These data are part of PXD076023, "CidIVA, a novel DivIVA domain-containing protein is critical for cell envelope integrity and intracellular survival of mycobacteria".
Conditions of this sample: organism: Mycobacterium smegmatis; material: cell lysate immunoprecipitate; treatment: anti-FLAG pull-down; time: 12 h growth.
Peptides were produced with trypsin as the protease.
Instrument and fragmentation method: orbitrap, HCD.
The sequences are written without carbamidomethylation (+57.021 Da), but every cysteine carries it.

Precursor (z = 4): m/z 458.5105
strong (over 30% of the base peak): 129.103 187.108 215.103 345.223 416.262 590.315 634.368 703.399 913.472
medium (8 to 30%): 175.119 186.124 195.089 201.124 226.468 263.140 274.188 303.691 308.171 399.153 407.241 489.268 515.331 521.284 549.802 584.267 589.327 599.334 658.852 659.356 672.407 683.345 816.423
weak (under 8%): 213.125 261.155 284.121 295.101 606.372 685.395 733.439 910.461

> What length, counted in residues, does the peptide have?
Length: 18 residues.

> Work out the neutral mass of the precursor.
That works out to 1830.013 Da: (m/z − 1.00728) × 4.

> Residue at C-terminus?
Arginine, symbol R.

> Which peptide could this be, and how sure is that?
LGHVNLVGKPGEDVAAVR (99%)

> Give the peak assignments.
175.119 y1, 274.188 y2, 308.171 b3, 345.223 y3, 399.153 int PGED, 407.241 b4, 416.262 y4, 515.331 y5, 521.284 b5, 549.802 y11++, 599.334 y12++, 606.372 a6, 634.368 b6, 658.852 b13++, 659.356 b13++ iso1, 733.439 b7, 816.423 y8, 913.472 y9